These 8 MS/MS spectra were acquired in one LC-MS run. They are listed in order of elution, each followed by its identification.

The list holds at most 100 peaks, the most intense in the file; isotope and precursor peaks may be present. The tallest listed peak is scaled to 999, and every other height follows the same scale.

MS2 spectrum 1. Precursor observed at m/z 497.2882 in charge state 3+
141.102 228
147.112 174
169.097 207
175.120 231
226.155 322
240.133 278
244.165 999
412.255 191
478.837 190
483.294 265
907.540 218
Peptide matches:
#1 APGQKTPAQKAPAPK (confidence 0.90)
Chemical formula: C66H112N20O19
Calculated mass: 1488.8413 Da
Protein match: Large ribosomal subunit protein eL14 (RPL14, A0A3Q2I544)
Organism: Equus caballus
Marked peaks:
| m/z | ion |
|---|---|
| 141.102 | a2 |
| 147.112 | y1 |
| 169.097 | b2 |
| 226.155 | y2-18 |
| 240.133 | int. APA |
| 244.165 | y2 |
| 412.255 | y4 |
| 483.294 | y5 |
| 907.540 | y9 |

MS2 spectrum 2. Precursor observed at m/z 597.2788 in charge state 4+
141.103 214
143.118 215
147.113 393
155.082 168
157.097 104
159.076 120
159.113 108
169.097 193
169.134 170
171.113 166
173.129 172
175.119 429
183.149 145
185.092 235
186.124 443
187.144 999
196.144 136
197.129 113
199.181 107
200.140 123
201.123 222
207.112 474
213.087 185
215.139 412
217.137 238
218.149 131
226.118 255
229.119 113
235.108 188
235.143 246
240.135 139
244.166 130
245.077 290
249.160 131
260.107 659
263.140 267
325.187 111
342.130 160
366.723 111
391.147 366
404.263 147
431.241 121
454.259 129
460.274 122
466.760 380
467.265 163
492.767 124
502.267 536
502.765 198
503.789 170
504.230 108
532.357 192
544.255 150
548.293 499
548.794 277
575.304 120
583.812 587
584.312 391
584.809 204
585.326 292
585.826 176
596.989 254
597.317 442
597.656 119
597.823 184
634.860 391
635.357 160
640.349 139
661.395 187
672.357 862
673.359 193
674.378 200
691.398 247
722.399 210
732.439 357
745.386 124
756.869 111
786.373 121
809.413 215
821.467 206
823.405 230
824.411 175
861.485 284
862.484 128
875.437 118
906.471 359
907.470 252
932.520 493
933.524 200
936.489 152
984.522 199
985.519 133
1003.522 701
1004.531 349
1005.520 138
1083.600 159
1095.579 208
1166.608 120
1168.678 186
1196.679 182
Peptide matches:
#1 MQMLEDEDDLAYAEAEKKTR (confidence 0.99)
Chemical formula: C99H160N26O38S2
Calculated mass: 2385.0828 Da
Protein match: Cytoplasmic dynein 1 heavy chain 1 (DYNC1H1, A0A9L0TRH1)
Organism: Equus caballus
Marked peaks:
| m/z | ion |
|---|---|
| 175.119 | y1 |
| 260.107 | b2 |
| 366.723 | y6^2 |
| 391.147 | b3 |
| 404.263 | y3 |
| 431.241 | y7^2 |
| 466.760 | y8^2 |
| 467.265 | y8^2 iso1 |
| 504.230 | b4 |
| 532.357 | y4 |
| 548.293 | y9^2 |
| 548.794 | y9^2 iso1 |
| 575.304 | y10-17^2 |
| 583.812 | y10^2 |
| 584.312 | y10^2 iso1 |
| 584.809 | y10^2 iso2 |
| 640.349 | y11^2 |
| 661.395 | y5 |
| 732.439 | y6 |
| 861.485 | y7 |
| 862.484 | y7 iso1 |
| 932.520 | y8 |
| 933.524 | y8 iso1 |
| 1095.579 | y9 |
| 1166.608 | y10 |

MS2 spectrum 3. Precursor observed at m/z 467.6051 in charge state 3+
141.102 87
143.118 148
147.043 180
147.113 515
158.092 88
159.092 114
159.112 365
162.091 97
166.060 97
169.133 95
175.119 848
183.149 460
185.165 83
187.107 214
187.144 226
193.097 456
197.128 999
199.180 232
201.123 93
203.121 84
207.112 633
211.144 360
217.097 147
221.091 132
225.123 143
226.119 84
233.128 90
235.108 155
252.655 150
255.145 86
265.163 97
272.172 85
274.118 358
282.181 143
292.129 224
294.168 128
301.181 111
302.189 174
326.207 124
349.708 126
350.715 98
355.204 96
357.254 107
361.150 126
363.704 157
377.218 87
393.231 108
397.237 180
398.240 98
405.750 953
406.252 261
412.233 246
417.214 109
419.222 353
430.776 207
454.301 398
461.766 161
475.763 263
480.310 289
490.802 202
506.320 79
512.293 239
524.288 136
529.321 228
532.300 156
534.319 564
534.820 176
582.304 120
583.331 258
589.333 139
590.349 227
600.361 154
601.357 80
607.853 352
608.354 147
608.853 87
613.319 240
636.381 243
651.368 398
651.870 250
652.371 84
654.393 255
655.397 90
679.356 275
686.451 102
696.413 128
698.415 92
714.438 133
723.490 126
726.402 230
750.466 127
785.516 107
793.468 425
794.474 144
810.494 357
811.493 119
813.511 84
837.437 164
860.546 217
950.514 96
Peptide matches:
#1 VSFSGLPLAPTRR (confidence 0.99)
Chemical formula: C63H105N19O17
Calculated mass: 1399.7936 Da
Protein match: Dynein light chain Tctex-type 4 (DYNLT4, F7CF97)
Organism: Equus caballus
Marked peaks:
| m/z | ion |
|---|---|
| 158.092 | y1-17 |
| 159.112 | a2 |
| 175.119 | y1 |
| 187.107 | b2 |
| 265.163 | y4^2 |
| 274.118 | int. FSG-18 |
| 282.181 | int. PLA |
| 292.129 | int. FSG |
| 397.237 | y7-17^2 |
| 405.750 | y7^2 |
| 406.252 | y7^2 iso1 |
| 490.802 | y9^2 |
| 512.293 | y4-17 |
| 529.321 | y4 |
| 534.319 | y10^2 |
| 534.820 | y10^2 iso1 |
| 583.331 | y5-17 |
| 600.361 | y5 |
| 607.853 | y11^2 |
| 608.354 | y11^2 iso1 |
| 608.853 | y11^2 iso2 |
| 636.381 | int. PLAPTR |
| 651.368 | y12^2 |
| 651.870 | y12^2 iso1 |
| 652.371 | y12^2 iso2 |
| 696.413 | y6-17 |
| 793.468 | y7-17 |
| 794.474 | y7-17 iso1 |
| 810.494 | y7 |
| 811.493 | y7 iso1 |

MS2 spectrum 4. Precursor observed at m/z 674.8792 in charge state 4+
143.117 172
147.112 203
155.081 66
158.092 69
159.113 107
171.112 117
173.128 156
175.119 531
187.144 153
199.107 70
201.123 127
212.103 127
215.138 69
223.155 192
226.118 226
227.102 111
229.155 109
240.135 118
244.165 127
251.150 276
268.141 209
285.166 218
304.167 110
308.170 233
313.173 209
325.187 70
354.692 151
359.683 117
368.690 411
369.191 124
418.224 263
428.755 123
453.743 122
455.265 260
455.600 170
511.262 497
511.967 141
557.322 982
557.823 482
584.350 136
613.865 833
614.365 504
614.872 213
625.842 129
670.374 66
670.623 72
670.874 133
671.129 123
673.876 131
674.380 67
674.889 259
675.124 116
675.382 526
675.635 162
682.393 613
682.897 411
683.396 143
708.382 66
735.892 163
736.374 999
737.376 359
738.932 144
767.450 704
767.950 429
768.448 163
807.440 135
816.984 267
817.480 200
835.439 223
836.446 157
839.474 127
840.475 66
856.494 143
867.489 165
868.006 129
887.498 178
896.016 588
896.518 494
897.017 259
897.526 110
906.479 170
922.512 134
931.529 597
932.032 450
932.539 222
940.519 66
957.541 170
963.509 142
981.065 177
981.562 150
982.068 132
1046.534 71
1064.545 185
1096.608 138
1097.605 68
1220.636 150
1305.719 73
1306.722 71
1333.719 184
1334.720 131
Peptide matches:
#1 QRPEPQVAGTVGLHLGVTPSVIRER (confidence 0.98)
Chemical formula: C117H198N38O35
Calculated mass: 2695.4882 Da
Protein match: Tripeptidyl-peptidase 1 (TPP1, F6TJX5)
Organism: Equus caballus
Marked peaks:
| m/z | ion |
|---|---|
| 143.117 | int. VA-28 |
| 158.092 | y1-17 |
| 171.112 | int. VA |
| 173.128 | int. TV-28 |
| 175.119 | y1 |
| 199.107 | int. TP |
| 201.123 | int. TV |
| 223.155 | int. LH-28 |
| 226.118 | int. PQ |
| 227.102 | int. PE |
| 251.150 | int. LH |
| 268.141 | b2-17 |
| 285.166 | b2 |
| 308.170 | int. GLH |
| 325.187 | int. PQV |
| 359.683 | b6-18^2 |
| 368.690 | b6^2 |
| 369.191 | b6^2 iso1 |
| 418.224 | b7^2 |
| 428.755 | y7^2 |
| 453.743 | b8^2 |
| 455.265 | y12^3 |
| 455.600 | y12^3 iso1 |
| 511.262 | b4 |
| 511.967 | y14^3 |
| 557.322 | y10^2 |
| 557.823 | y10^2 iso1 |
| 613.865 | y11^2 |
| 614.365 | y11^2 iso1 |
| 614.872 | y11^2 iso2 |
| 670.374 | precursor-18^4 |
| 670.623 | precursor-17^4 |
| 670.874 | precursor-17^4 iso1 |
| 671.129 | precursor-17^4 iso2 |
| 682.393 | y12^2 |
| 682.897 | y12^2 iso1 |
| 683.396 | y12^2 iso2 |
| 708.382 | a6 |
| 735.892 | b14^2 |
| 736.374 | b6 |
| 737.376 | b6 iso1 |
| 738.932 | y13^2 |
| 767.450 | y14^2 |
| 767.950 | y14^2 iso1 |
| 768.448 | y14^2 iso2 |
| 816.984 | y15^2 |
| 817.480 | y15^2 iso1 |
| 835.439 | b7 |
| 836.446 | b7 iso1 |
| 839.474 | y7-17 |
| 840.475 | y7-17 iso1 |
| 856.494 | y7 |
| 887.498 | y17-17^2 |
| 896.016 | y17^2 |
| 896.518 | y17^2 iso1 |
| 897.017 | y17^2 iso2 |
| 897.526 | y17^2 iso3 |
| 906.479 | b8 |
| 931.529 | y18^2 |
| 932.032 | y18^2 iso1 |
| 932.539 | y18^2 iso2 |
| 940.519 | y8-17 |
| 957.541 | y8 |
| 963.509 | b9 |
| 981.065 | y19^2 |
| 981.562 | y19^2 iso1 |
| 982.068 | y19^2 iso2 |
| 1046.534 | b10-18 |
| 1064.545 | b10 |
| 1096.608 | y10-17 |
| 1097.605 | y10-17 iso1 |
| 1220.636 | b12 |
| 1305.719 | a13 |
| 1306.722 | a13 iso1 |
| 1333.719 | b13 |
| 1334.720 | b13 iso1 |

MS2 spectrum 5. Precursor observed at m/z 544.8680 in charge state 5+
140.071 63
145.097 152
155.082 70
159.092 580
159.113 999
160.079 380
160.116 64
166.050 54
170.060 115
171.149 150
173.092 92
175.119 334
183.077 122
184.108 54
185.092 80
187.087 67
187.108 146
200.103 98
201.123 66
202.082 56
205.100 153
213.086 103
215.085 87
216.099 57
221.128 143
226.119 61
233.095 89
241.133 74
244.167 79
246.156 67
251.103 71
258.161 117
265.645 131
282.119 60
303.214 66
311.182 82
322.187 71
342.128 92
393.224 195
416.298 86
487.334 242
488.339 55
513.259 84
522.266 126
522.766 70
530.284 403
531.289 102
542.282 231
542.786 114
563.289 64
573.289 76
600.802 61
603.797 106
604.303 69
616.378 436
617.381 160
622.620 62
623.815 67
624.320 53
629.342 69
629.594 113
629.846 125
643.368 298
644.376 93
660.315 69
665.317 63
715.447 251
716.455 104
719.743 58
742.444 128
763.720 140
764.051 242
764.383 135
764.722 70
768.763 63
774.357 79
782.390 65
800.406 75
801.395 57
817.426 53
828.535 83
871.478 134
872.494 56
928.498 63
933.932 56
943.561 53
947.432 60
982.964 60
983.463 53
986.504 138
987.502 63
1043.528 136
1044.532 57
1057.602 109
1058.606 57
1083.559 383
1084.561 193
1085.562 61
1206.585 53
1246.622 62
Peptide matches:
#1 MTAQPGRPFGSTKDYPDEVLHFAR (confidence 0.90)
Chemical formula: C121H182N34O36S
Calculated mass: 2719.3177 Da
Protein match: Semaphorin 3G (SEMA3G, A0A9L0TEJ5)
Organism: Equus caballus
Marked peaks:
| m/z | ion |
|---|---|
| 175.119 | y1 |
| 205.100 | a2 |
| 215.085 | b2-18 |
| 233.095 | b2 |
| 246.156 | y2 |
| 265.645 | y4^2 |
| 311.182 | int. PGR |
| 322.187 | y5^2 |
| 342.128 | int. PDE |
| 393.224 | y3 |
| 513.259 | y4-17 |
| 530.284 | y4 |
| 531.289 | y4 iso1 |
| 542.282 | y9^2 |
| 542.786 | y9^2 iso1 |
| 623.815 | y10^2 |
| 624.320 | y10^2 iso1 |
| 643.368 | y5 |
| 644.376 | y5 iso1 |
| 742.444 | y6 |
| 763.720 | y20^3 |
| 764.051 | y20^3 iso1 |
| 764.383 | y20^3 iso2 |
| 764.722 | y20^3 iso3 |
| 871.478 | y7 |
| 1083.559 | y9 |
| 1084.561 | y9 iso1 |
| 1085.562 | y9 iso2 |
| 1246.622 | y10 |

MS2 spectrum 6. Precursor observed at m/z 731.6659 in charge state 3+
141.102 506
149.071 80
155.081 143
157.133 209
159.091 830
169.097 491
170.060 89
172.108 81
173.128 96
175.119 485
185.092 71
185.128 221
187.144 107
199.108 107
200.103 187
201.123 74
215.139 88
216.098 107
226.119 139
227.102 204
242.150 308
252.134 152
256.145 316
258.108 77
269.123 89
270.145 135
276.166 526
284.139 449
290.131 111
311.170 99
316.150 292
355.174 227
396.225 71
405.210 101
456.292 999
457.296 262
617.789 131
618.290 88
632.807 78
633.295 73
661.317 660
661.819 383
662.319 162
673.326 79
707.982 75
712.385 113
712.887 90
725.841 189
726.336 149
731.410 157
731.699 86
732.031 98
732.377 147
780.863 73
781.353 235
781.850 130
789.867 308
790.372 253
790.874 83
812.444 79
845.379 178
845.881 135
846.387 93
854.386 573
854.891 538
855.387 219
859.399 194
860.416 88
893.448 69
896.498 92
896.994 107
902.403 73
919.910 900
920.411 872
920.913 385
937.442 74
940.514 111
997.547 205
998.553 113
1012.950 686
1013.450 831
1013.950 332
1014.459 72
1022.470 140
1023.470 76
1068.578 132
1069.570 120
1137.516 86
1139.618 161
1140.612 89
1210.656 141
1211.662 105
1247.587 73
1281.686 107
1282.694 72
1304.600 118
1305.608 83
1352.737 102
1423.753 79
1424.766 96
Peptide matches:
#1 APWMEQEGPQYWERETR (confidence 0.99)
Chemical formula: C97H137N27O30S
Calculated mass: 2191.9745 Da
Protein match: MHC class I antigen (C9K797)
Organism: Equus caballus
Marked peaks:
| m/z | ion |
|---|---|
| 141.102 | a2 |
| 155.081 | int. GP |
| 159.091 | immonium W |
| 169.097 | b2 |
| 175.119 | y1 |
| 226.119 | int. PQ |
| 256.145 | int. PW-28 |
| 258.108 | int. EQ |
| 276.166 | y2 |
| 284.139 | int. PW |
| 355.174 | b3 |
| 405.210 | y3 |
| 632.807 | y9^2 |
| 661.317 | y10^2 |
| 661.819 | y10^2 iso1 |
| 662.319 | y10^2 iso2 |
| 673.326 | y5-17 |
| 707.982 | y16^3 |
| 725.841 | y11^2 |
| 726.336 | y11^2 iso1 |
| 780.863 | y12-18^2 |
| 781.353 | y12-17^2 |
| 781.850 | y12-17^2 iso1 |
| 789.867 | y12^2 |
| 790.372 | y12^2 iso1 |
| 790.874 | y12^2 iso2 |
| 845.379 | y13-18^2 |
| 845.881 | y13-18^2 iso1 |
| 846.387 | y13-18^2 iso2 |
| 854.386 | y13^2 |
| 854.891 | y13^2 iso1 |
| 855.387 | y13^2 iso2 |
| 859.399 | y6-17 |
| 919.910 | y14^2 |
| 920.411 | y14^2 iso1 |
| 920.913 | y14^2 iso2 |
| 1012.950 | y15^2 |
| 1013.450 | y15^2 iso1 |
| 1013.950 | y15^2 iso2 |
| 1014.459 | y15^2 iso3 |
| 1022.470 | y7-17 |
| 1023.470 | y7-17 iso1 |
| 1247.587 | y9-17 |
| 1304.600 | y10-17 |
| 1305.608 | y10-17 iso1 |

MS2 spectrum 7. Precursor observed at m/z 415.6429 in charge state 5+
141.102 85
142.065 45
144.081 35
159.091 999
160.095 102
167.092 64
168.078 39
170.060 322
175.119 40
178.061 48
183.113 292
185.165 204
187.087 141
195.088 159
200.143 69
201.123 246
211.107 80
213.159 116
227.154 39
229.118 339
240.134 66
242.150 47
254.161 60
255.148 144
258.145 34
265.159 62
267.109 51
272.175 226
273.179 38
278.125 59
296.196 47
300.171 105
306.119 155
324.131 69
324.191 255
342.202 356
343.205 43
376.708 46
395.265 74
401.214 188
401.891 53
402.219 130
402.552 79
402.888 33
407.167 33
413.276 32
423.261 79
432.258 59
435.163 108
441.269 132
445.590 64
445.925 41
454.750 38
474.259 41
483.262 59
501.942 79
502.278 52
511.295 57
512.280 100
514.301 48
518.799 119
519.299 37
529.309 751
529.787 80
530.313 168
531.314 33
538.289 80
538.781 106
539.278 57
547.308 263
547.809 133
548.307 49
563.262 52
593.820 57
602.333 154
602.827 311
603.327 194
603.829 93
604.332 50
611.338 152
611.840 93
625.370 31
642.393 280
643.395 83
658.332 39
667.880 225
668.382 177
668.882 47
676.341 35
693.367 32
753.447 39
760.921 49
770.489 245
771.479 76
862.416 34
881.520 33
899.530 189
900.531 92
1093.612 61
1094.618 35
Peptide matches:
#1 EVLVLWLQGHEKLPREK (confidence 0.99)
Chemical formula: C96H156N26O25
Calculated mass: 2073.1735 Da
Marked peaks:
| m/z | ion |
|---|---|
| 159.091 | immonium W |
| 160.095 | immonium W iso1 |
| 167.092 | int. GH-28 |
| 185.165 | int. VL-28 |
| 195.088 | int. GH |
| 201.123 | a2 |
| 211.107 | b2-18 |
| 213.159 | int. VL |
| 229.118 | b2 |
| 242.150 | int. LQ |
| 254.161 | int. PR |
| 258.145 | y2-18 |
| 265.159 | y4^2 |
| 267.109 | int. HE |
| 272.175 | int. LW-28 |
| 273.179 | int. LW-28 iso1 |
| 300.171 | int. LW |
| 306.119 | int. GHE-18 |
| 324.131 | int. GHE |
| 324.191 | b3-18 |
| 342.202 | b3 |
| 343.205 | b3 iso1 |
| 413.276 | a4 |
| 423.261 | b4-18 |
| 432.258 | y3 |
| 441.269 | b4 |
| 445.590 | y11^3 |
| 445.925 | y11^3 iso1 |
| 511.295 | y4-18 |
| 512.280 | y4-17 |
| 518.799 | y8^2 |
| 519.299 | precursor^4 |
| 529.309 | y4 |
| 530.313 | y4 iso1 |
| 531.314 | y4 iso2 |
| 547.308 | y9^2 |
| 547.809 | y9^2 iso1 |
| 548.307 | y9^2 iso2 |
| 602.333 | y10-18^2 |
| 602.827 | y10-17^2 |
| 603.327 | y10-17^2 iso1 |
| 603.829 | y10-17^2 iso2 |
| 604.332 | y10-17^2 iso3 |
| 611.338 | y10^2 |
| 611.840 | y10^2 iso1 |
| 625.370 | y5-17 |
| 642.393 | y5 |
| 643.395 | y5 iso1 |
| 667.880 | y11^2 |
| 668.382 | y11^2 iso1 |
| 668.882 | y11^2 iso2 |
| 760.921 | y12^2 |
| 770.489 | y6 |
| 881.520 | y7-18 |
| 899.530 | y7 |
| 900.531 | y7 iso1 |
| 1093.612 | y9 |
| 1094.618 | y9 iso1 |

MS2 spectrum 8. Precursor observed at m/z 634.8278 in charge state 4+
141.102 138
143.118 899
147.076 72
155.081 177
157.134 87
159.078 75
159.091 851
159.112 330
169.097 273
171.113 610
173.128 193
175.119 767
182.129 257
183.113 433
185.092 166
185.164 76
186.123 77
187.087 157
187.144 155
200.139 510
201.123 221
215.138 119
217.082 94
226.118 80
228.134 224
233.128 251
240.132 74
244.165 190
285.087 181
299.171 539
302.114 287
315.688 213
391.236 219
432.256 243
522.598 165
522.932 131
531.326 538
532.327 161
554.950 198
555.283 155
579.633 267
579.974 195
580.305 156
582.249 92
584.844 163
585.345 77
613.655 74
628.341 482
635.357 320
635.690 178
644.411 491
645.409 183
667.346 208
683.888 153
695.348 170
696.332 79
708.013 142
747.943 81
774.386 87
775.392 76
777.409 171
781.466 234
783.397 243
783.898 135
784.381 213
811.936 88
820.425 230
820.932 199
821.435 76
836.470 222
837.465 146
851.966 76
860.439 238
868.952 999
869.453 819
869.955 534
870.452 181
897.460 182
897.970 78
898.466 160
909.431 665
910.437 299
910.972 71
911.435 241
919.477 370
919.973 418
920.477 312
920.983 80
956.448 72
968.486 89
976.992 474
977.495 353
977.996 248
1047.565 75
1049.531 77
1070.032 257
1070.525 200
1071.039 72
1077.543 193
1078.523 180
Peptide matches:
#1 AVQVWDTPSYWREHHIVSLGR (confidence 0.99)
Chemical formula: C116H170N34O31
Calculated mass: 2535.2771 Da
Protein match: Otoancorin (OTOA, F6W3I4)
Organism: Equus caballus
Marked peaks:
| m/z | ion |
|---|---|
| 143.118 | a2 |
| 159.091 | immonium W |
| 171.113 | b2 |
| 173.128 | int. SL-28 |
| 175.119 | y1 |
| 183.113 | int. SL-18 |
| 185.092 | int. PS |
| 200.139 | int. VQ-28 |
| 201.123 | int. SL |
| 217.082 | int. DT |
| 228.134 | int. VQ |
| 299.171 | b3 |
| 302.114 | int. WD |
| 391.236 | y7^2 |
| 432.256 | y4 |
| 531.326 | y5 |
| 532.327 | y5 iso1 |
| 579.633 | y14^3 |
| 644.411 | y6 |
| 781.466 | y7 |
| 820.425 | y13^2 |
| 820.932 | y13^2 iso1 |
| 821.435 | y13^2 iso2 |
| 860.439 | y14-17^2 |
| 868.952 | y14^2 |
| 869.453 | a8 |
| 870.452 | a8 iso1 |
| 897.460 | b8 |
| 898.466 | b8 iso1 |
| 910.972 | y15-17^2 |
| 919.477 | y15^2 |
| 919.973 | y15^2 iso1 |
| 920.477 | y15^2 iso2 |
| 920.983 | y15^2 iso3 |
| 968.486 | y16-17^2 |
| 976.992 | y16^2 |
| 977.495 | y16^2 iso1 |
| 977.996 | y16^2 iso2 |
| 1047.565 | y9 |
| 1070.032 | y17^2 |
| 1070.525 | y17^2 iso1 |

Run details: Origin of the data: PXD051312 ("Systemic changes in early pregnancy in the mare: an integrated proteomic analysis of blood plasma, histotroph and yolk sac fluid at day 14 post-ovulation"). Origin (species): Equus caballus. Enzymatic digestion was performed using trypsin. The peptide ions were fragmented by HCD.